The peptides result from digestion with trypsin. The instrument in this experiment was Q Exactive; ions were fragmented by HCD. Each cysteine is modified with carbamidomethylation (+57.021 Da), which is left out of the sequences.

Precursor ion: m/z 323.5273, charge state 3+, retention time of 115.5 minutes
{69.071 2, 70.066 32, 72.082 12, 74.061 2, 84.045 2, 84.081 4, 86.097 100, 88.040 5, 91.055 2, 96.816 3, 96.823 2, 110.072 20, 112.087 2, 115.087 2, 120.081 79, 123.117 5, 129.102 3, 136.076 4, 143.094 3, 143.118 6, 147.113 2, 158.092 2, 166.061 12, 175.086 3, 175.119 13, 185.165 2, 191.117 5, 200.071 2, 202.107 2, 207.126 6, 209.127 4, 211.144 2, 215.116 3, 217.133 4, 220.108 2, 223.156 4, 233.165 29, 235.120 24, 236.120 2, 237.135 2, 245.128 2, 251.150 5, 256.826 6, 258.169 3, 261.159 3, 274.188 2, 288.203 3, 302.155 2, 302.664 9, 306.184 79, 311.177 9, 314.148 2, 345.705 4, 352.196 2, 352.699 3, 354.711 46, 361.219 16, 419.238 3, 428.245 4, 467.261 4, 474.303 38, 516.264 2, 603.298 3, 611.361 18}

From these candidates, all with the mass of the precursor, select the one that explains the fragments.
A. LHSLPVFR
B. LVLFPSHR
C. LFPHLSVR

Final answer: C, LFPHLSVR. Count the b and y ions that match: 3 for A, 2 for B and 9 for C.

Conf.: high, 99%
Labelled peaks: y1 (175.119), y2 (274.188), y3 (361.219), y4 (474.303), y5 (611.361), y5++ (306.184), y6++ (354.711), y7++ (428.245), b2 (261.159), y1-NH3 (158.092), y6-H2O++ (345.705), y7-H2O++ (419.238), a2 (233.165), internal PH-CO (207.126), internal FP-CO (217.133), internal HL-CO (223.156), internal PH (235.120), internal FP (245.128), internal HL (251.150), imm. P (70.066), imm. V (72.082), imm. L/I (86.097), imm. H (110.072), imm. R-NH3 (112.087), imm. F (120.081)